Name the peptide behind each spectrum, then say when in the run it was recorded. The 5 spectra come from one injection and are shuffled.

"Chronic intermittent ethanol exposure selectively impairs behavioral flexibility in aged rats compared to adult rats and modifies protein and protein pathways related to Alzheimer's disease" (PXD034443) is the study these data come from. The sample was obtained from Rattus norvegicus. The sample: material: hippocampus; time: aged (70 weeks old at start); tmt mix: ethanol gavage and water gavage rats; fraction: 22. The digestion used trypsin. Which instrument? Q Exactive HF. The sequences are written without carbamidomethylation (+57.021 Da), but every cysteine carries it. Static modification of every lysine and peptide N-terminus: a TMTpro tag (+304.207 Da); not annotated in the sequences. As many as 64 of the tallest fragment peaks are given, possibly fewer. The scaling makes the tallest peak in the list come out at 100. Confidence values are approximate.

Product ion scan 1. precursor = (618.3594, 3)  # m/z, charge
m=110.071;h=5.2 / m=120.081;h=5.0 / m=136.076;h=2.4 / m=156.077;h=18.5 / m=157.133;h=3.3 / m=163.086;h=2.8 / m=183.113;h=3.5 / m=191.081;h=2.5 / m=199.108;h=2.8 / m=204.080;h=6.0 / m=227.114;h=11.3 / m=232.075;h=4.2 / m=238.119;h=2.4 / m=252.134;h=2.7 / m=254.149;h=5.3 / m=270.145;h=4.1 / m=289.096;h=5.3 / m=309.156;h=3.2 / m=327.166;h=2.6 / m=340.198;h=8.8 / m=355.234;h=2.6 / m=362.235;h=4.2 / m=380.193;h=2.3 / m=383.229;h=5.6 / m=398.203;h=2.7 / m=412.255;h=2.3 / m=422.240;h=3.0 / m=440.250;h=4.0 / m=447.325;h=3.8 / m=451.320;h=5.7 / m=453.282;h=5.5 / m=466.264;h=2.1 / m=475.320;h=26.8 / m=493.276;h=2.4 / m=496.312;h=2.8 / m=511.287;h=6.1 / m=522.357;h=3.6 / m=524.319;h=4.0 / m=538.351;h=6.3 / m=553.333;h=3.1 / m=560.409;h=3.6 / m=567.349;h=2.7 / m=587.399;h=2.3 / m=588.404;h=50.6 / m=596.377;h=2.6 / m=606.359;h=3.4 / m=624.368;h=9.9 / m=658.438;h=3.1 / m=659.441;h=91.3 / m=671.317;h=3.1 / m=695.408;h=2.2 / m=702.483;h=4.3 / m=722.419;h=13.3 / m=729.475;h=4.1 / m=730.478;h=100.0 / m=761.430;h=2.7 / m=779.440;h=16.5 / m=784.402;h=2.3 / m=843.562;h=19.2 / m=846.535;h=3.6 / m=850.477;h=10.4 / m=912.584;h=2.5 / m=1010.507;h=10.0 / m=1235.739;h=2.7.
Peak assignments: y1 = 156.077, y2 = 227.114, y3 = 340.198, y4 = 453.282, y5 = 524.319, y7 = 722.419, y8 = 779.440, y9 = 850.477, y10 = 1010.507, b1 = 362.235, b2 = 475.320, b3 = 588.404, b4 = 659.441, b5 = 730.478, b6 = 843.562, y8-H2O = 761.430, a2 = 447.325, a3 = 560.409, a5 = 702.483, internal PT = 199.108, internal CA-CO = 204.080, internal CA = 232.075, internal PTA-H2O = 252.134, internal PTA = 270.145, internal CAG = 289.096, internal AGPT = 327.166, internal PTAL = 383.229, internal PTALL = 496.312, internal PTALLA = 567.349, immonium H = 110.071
Best match: GLIAAICAGPTALLAH
Certainty: 0.99
Retention time: 97.1 min

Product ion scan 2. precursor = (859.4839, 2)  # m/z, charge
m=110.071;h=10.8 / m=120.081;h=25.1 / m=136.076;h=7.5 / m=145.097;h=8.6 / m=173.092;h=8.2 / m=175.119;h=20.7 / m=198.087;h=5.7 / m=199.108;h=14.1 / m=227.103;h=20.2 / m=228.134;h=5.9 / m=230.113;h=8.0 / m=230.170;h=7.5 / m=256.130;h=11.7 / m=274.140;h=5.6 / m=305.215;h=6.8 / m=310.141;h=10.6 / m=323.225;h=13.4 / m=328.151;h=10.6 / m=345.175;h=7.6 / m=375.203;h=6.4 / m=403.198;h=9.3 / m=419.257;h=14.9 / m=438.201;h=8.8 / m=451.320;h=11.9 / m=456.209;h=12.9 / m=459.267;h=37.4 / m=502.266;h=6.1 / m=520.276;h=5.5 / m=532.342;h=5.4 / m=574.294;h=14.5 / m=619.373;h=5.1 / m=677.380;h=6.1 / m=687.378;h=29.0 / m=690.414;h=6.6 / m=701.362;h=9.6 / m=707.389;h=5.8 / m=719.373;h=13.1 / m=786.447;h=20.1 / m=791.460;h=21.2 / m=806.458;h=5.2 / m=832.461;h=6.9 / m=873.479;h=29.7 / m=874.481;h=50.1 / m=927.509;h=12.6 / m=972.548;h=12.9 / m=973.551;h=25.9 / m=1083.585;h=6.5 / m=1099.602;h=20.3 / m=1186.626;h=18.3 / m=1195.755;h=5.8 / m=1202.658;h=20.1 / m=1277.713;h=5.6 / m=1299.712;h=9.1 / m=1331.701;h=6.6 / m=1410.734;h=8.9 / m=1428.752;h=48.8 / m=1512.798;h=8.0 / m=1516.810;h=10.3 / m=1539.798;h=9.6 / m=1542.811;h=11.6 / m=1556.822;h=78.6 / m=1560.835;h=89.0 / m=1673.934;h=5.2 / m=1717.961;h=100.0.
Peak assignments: y1 = 175.119, y7 = 927.509, y9 = 1099.602, y10 = 1186.626, y11 = 1299.712, b1 = 419.257, b2 = 532.342, b3 = 619.373, b4 = 690.414, b5 = 791.460, p = 1717.961, immonium F = 120.081, intact tag = 305.215
Best match: NISATPTFLFFR
Certainty: 0.99
Retention time: 92.6 min

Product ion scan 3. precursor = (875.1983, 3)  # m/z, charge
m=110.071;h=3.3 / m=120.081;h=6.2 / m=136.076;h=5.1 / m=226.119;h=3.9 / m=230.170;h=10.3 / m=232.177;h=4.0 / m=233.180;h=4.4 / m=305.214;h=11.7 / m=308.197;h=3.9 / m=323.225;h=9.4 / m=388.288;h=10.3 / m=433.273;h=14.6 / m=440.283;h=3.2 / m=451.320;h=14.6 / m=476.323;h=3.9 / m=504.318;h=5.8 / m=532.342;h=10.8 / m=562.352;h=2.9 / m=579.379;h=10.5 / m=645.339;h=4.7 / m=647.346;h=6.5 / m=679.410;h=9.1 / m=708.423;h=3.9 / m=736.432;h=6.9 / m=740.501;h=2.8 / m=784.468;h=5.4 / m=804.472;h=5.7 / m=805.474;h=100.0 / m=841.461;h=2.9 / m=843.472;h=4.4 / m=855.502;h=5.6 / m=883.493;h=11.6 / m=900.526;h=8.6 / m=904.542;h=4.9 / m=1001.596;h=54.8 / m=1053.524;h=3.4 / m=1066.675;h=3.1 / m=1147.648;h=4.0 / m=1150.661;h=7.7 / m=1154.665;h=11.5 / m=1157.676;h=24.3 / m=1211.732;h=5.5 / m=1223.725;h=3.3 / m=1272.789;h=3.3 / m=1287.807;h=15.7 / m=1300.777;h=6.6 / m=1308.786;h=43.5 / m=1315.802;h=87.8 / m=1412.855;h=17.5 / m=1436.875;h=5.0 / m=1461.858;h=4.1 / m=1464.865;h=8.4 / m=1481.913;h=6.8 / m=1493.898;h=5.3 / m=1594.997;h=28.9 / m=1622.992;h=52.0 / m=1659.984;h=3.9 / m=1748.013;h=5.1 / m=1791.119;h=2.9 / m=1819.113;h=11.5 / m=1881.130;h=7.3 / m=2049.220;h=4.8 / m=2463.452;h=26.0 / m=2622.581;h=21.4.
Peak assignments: y1 = 451.320, y2 = 579.379, y3 = 708.423, y4 = 805.474, y5 = 904.542, y6 = 1001.596, y8 = 1211.732, y9 = 1308.786, b1 = 433.273, b2 = 532.342, b3 = 679.410, b4 = 736.432, b5 = 883.493, b6 = 1315.802, b7 = 1412.855, b9 = 1622.992, b11 = 1819.113, y2-NH3 = 562.352, a5 = 855.502, a6 = 1287.807, a9 = 1594.997, a11 = 1791.119, internal PPI = 308.197, internal PPIPV = 504.318, internal KPPI = 740.501, internal FGFK = 784.468, immonium F = 120.081, intact tag = 305.214
Best match: QVFGFKPPIPVPEQK
Certainty: 0.99
Retention time: 81.0 min

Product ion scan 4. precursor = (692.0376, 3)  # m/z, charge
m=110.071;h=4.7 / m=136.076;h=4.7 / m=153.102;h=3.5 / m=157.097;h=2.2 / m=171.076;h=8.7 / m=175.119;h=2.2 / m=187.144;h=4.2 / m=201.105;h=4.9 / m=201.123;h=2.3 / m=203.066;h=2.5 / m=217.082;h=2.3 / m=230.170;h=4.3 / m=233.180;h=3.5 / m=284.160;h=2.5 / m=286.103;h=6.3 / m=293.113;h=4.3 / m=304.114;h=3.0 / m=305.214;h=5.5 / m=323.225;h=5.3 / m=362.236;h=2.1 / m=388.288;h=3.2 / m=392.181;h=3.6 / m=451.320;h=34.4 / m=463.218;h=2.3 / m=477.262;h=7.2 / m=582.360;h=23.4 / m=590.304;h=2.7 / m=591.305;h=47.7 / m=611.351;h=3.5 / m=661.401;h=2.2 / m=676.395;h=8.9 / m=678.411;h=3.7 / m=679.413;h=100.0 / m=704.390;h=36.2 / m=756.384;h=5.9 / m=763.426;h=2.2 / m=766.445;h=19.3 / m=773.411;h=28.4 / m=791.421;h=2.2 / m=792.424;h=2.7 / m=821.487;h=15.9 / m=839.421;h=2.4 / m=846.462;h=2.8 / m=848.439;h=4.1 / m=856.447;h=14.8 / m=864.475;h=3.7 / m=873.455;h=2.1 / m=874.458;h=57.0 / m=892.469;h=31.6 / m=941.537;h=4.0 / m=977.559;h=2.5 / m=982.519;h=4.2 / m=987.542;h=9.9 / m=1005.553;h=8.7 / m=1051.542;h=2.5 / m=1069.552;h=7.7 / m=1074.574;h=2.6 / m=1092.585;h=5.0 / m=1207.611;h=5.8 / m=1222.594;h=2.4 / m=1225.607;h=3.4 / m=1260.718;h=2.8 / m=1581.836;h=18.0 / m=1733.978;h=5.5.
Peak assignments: y1 = 451.320, y2 = 582.360, y3 = 679.413, y4 = 766.445, y6 = 982.519, y7 = 1069.552, b1 = 362.236, b2 = 477.262, b3 = 591.305, b4 = 704.390, b5 = 791.421, b6 = 892.469, b7 = 1005.553, b8 = 1092.585, b9 = 1207.611, y3-H2O = 661.401, y7-H2O = 1051.542, b5-H2O = 773.411, b6-H2O = 874.458, b7-H2O = 987.542, b8-H2O = 1074.574, a4 = 676.395, a5 = 763.426, a6 = 864.475, a7 = 977.559, internal LS = 201.123, internal SD = 203.066, internal DT = 217.082, internal SDT-H2O = 286.103, internal SDT = 304.114, intact tag = 305.214
Best match: GN[+0.9840]NLSTISDTSPMK
Certainty: 0.95
Retention time: 60.3 min

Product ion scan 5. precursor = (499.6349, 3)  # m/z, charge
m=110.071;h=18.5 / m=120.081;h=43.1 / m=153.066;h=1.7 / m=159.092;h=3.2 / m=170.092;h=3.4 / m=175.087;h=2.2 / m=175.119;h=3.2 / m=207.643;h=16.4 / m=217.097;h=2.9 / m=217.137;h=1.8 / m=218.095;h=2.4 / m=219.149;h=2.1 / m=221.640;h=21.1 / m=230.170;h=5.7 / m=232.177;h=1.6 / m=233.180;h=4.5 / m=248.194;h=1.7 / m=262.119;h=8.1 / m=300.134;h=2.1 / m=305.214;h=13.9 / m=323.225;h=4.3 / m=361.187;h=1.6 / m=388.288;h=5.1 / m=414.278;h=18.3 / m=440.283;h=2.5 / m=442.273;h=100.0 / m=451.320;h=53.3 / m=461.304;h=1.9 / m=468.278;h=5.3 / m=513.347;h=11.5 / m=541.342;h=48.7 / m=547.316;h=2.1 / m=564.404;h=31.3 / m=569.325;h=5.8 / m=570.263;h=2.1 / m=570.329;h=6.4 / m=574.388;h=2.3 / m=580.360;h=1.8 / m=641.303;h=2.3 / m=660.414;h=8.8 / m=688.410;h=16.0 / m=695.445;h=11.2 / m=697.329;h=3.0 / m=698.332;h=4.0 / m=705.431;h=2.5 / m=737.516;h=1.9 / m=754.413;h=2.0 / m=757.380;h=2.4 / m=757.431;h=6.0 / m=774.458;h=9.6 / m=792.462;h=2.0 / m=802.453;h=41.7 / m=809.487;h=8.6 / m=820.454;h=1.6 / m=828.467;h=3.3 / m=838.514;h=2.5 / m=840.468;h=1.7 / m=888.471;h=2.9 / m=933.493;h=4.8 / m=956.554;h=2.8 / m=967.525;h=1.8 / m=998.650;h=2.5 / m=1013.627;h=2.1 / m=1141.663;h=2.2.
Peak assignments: y1 = 451.320, y2 = 564.404, y3 = 695.445, y4 = 809.487, y5 = 956.554, b1 = 442.273, b1^2 = 221.640, b2 = 541.342, b3 = 688.410, b4 = 802.453, b5 = 933.493, y4-NH3 = 792.462, a1 = 414.278, a2 = 513.347, a3 = 660.414, a4 = 774.458, internal FN = 262.119, internal VFN = 361.187, immonium H = 110.071, immonium F = 120.081, intact tag = 305.214
Best match: HVFNMLK
Certainty: 0.99
Retention time: 54.4 min